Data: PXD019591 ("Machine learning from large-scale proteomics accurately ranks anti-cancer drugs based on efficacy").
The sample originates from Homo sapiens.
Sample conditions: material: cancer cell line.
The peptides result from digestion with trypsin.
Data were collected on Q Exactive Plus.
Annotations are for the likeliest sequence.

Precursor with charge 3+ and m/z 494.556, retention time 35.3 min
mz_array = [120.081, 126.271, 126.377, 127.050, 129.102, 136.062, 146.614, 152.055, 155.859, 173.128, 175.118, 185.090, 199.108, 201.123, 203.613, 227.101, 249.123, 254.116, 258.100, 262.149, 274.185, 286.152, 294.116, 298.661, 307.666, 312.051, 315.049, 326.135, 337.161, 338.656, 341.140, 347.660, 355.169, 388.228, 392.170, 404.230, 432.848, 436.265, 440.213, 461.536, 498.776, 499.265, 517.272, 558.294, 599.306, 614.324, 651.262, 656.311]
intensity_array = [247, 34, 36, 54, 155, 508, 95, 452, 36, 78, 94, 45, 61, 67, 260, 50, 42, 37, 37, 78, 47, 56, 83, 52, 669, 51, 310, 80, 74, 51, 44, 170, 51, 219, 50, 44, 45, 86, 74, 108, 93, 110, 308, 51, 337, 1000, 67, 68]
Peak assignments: 614.32 [y5]; 307.67 [y5^2+]; 517.27 [y4]; 120.08 [imm(F)]; 388.23 [y3]; 499.27 [y4-18]; 175.12 [y1]; 440.21 [internal PENV]; 656.31 [b6-98]; 199.11 [internal PE-28]; 286.15 [b2]; 298.66 [y5-18^2+]; 355.17 [b3-98]; 227.10 [internal PE]; 274.19 [y2]
Best match: ERS(ph)PFGNPENVR (0.99)
Mods: phosphorylation on S3
Formula: C59H93N20O23P
Bonds covered: 6 of 11
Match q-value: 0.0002
From protein: Dedicator of cytokinesis protein 6 (DOCK6, Q96HP0)
Measured neutral mass: 1480.646 Da
Residues the ladder does not order: E1-R2, S3-N7